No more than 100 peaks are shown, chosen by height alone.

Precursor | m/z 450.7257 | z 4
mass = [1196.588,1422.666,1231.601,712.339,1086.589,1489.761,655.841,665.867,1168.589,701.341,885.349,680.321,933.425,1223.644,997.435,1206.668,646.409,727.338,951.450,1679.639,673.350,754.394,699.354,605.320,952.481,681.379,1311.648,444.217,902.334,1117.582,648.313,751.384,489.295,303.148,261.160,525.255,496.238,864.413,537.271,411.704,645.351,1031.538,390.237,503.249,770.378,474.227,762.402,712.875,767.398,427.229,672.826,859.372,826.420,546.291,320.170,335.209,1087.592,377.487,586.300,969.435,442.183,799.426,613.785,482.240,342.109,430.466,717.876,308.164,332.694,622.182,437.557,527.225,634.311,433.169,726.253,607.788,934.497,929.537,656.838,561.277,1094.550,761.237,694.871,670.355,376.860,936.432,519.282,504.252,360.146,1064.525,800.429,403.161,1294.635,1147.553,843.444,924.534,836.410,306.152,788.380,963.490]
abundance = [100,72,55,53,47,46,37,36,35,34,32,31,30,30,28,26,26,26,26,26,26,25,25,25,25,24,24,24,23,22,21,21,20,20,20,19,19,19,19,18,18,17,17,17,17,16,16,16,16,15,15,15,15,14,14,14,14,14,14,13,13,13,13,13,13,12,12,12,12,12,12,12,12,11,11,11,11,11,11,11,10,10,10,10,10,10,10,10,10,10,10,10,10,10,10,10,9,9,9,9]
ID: QTM[+15.9949]LSHYRPFYVNK
Posterior probability: 0.95
Modified residues: oxidation on M3
Precursor error: -4.9 ppm
Matched intensity: 18%
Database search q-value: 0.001
Source protein: Tripartite motif-containing protein 29 (TRIM29, Q14134)
Location: 565-578
Fragment matches: y2 (261.160), y5 (670.355), y6 (767.398), y8 (1086.589), y9 (1223.644), y10(2+) (655.841), y10(3+) (437.557), y13(2+) (836.410), b12(2+) (770.378), b7-H2O (859.372), b11-H2O (1422.666), b11-NH3(2+) (712.339), y8 iso1 (1087.592)

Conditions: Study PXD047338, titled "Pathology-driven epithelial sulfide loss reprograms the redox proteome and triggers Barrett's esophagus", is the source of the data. The sample is from Homo sapiens. The sample: material: esophageal biopsy. Digest: trypsin. Instrument used: timsTOF Pro 2.